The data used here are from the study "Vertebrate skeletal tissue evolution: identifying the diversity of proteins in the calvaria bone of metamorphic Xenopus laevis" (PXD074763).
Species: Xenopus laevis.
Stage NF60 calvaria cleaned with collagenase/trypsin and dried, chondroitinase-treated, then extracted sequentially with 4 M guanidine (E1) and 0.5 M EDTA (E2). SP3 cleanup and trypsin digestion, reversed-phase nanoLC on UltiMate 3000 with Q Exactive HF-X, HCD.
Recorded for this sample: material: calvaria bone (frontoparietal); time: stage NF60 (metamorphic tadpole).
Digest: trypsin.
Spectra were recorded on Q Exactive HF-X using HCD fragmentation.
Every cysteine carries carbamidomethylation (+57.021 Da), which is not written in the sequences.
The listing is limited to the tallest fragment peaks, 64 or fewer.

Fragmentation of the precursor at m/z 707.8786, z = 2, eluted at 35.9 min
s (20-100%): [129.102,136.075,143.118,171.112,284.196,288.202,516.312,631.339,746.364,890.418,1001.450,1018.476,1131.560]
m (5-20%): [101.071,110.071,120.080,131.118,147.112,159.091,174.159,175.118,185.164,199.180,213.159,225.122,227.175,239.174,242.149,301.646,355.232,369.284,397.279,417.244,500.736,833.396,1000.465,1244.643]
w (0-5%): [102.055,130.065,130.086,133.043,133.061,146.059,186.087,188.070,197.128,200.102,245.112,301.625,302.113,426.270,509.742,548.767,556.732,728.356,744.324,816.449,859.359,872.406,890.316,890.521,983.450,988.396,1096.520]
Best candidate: AVLLQGSN(deam)DVEIR
Confidence in the match: 99%
Modified residues: deamidation on N8; Chemical formula: C60H103N17O22; Calculated mass: 1413.7464 Da; Error: -2.6 ppm; Matched intensity: 78%; Cleavages seen: 11 of 12; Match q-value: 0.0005; Measured neutral mass: 1413.743 Da
Matched peaks: 175.12 -> y1+; 288.20 -> y2+; 417.24 -> y3+; 516.31 -> y4+; 631.34 -> y5+; 746.36 -> y6+; 833.40 -> y7+; 890.42 -> y8+; 1018.48 -> y9+; 509.74 -> y9++; 1131.56 -> y10+; 1244.64 -> y11+; 171.11 -> b2+; 284.20 -> b3+; 397.28 -> b4+; 728.36 -> y6-H2O+; 872.41 -> y8-H2O+; 1000.47 -> y9-H2O+; 1001.45 -> y9-NH3+; 500.74 -> y9-H2O++; 143.12 -> a2+; 369.28 -> a4+; 185.16 -> internal VL-CO; 186.09 -> internal QG; 199.18 -> internal LL-CO; 213.16 -> internal VL; 227.18 -> internal LL; 242.15 -> internal LQ; 355.23 -> internal LLQ; 101.07 -> Imm-Q; 102.06 -> Imm-E